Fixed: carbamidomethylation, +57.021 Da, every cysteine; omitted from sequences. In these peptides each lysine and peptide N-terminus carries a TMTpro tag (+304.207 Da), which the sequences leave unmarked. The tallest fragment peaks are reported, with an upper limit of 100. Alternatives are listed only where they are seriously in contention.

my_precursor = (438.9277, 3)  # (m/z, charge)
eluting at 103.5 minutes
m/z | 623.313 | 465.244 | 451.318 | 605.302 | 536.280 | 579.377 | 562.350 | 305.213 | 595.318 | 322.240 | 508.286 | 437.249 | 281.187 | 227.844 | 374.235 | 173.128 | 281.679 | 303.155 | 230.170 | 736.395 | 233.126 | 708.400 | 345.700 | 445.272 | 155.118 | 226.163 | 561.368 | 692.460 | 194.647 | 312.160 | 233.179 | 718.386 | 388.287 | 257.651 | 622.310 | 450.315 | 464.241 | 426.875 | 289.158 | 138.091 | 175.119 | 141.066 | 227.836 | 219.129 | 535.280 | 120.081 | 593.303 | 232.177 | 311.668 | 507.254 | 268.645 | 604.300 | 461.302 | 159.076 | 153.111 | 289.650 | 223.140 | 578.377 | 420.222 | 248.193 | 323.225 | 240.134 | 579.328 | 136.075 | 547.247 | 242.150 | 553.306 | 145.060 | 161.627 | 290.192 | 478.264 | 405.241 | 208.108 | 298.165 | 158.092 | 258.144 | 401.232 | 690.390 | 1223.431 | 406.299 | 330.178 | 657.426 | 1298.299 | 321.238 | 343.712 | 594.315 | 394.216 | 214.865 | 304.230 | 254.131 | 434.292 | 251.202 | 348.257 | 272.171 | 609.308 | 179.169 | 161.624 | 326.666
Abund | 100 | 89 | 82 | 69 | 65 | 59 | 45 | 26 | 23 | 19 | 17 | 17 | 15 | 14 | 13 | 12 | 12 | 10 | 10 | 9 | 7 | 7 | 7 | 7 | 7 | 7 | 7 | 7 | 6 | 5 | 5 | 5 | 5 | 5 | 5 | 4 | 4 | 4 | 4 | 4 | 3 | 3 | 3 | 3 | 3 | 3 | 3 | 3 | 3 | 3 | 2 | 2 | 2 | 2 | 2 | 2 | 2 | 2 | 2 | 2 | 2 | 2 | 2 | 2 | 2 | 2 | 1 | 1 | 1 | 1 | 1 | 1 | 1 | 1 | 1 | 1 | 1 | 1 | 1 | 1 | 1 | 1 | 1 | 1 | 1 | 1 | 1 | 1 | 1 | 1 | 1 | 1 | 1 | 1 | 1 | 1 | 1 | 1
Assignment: TGCIGAK - tentative
Precursor neutral mass: 1313.761 Da
Assignments:
y1	451.318
y1(2+)	226.163
y3	579.377
y3(2+)	290.192
y4	692.460
b3	623.313
b4	736.395
y1-NH3	434.292
y3-H2O	561.368
y3-NH3	562.350
y3-NH3(2+)	281.679
b2-H2O	445.272
b3-H2O	605.302
b4-H2O	718.386
a3	595.318
a4	708.400
internal-IGA	242.150
whole tag	305.213

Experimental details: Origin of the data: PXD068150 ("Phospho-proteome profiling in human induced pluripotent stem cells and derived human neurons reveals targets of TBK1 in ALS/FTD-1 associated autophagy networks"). The sample was sourced from Homo sapiens. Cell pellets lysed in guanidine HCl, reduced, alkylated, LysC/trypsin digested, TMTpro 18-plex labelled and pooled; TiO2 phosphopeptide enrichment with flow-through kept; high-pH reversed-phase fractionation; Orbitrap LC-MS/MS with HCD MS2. Conditions of this sample: method: TMTpro 18-plex, Orbitrap HCD MS2. Digested with trypsin. Peptides were fragmented with HCD.